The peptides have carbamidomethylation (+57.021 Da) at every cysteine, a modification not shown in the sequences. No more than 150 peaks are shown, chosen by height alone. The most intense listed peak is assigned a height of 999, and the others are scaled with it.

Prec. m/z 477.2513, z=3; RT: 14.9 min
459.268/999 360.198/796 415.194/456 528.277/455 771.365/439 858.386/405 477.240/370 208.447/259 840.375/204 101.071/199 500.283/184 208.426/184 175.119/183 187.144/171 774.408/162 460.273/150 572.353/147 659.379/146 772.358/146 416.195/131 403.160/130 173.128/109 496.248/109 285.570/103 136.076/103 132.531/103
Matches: {"REEIQDSLVGQR": "99%"}
Molecular formula: C58H100N20O22
Theoretical neutral mass: 1428.7321 Da
Mass error: -0.0 ppm
Matched intensity: 74%
Bond coverage: 8 of 11
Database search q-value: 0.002
Protein: Serine/threonine-protein kinase MARK2 (MARK2, Q7KZI7)
Matched peaks: [(175.119, "y1"), (360.198, "y3"), (459.268, "y4"), (572.353, "y5"), (659.379, "y6"), (774.408, "y7"), (415.194, "b3"), (528.277, "b4"), (771.365, "b6"), (858.386, "b7"), (840.375, "b7-H2O"), (500.283, "a4"), (101.071, "immonium Q"), (416.195, "b3 iso1"), (460.273, "y4 iso1")]

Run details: The analysed material came from Homo sapiens. MARK2-KR immunoprecipitated from transfected 293A cells, SDS-PAGE, band excised, reduced, alkylated, in-gel trypsin digested, C18 desalted; Easy nLC 1200, PepMap C18 25 cm, 60 min gradient, Q Exactive HF DDA top15 HCD; Proteome Discoverer search with phospho and acetyl variable modifications. Conditions of this sample: strain: 293A; material: immunopurified MARK2 gel band from transfected cells; genotype: MARK2-K82R (kinase inactive) overexpression. Peptides were produced with trypsin as the protease. MS instrument: Q Exactive HF | fragmentation: HCD.